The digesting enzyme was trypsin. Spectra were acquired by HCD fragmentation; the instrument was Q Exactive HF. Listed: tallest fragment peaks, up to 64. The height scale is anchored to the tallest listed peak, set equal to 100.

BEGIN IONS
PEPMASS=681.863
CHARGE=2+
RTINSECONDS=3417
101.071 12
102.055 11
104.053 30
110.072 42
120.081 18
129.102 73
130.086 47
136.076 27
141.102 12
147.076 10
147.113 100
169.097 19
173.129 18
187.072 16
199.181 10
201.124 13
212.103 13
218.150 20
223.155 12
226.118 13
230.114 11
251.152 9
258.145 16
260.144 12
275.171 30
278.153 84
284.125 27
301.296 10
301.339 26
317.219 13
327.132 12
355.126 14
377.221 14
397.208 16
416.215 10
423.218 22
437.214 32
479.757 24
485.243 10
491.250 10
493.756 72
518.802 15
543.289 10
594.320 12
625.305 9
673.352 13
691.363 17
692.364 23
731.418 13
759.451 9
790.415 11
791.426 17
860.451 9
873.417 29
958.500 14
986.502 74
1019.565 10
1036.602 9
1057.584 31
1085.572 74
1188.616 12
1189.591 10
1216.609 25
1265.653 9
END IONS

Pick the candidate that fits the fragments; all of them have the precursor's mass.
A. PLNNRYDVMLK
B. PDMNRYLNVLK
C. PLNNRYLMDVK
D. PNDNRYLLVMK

The answer is D, PNDNRYLLVMK. The number of matched b and y ions is 5 for A, 3 for B, 3 for C and 14 for D.

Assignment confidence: firm, 99%
Interpreted peaks:
147.113 y1
278.153 y2
986.502 b8
1085.572 b9
129.102 y1-H2O
493.756 b8^2
130.086 y1-NH3
437.214 b7^2
1057.584 a9
104.053 immonium M
873.417 b7
136.076 immonium Y
1216.609 b10
518.802 y8^2
377.221 y3
212.103 b2
673.352 parent-NH3^2
260.144 y2-H2O
1188.616 a10
327.132 b3
543.289 b9^2
485.243 b8-NH3^2
1019.565 y8-NH3
1036.602 y8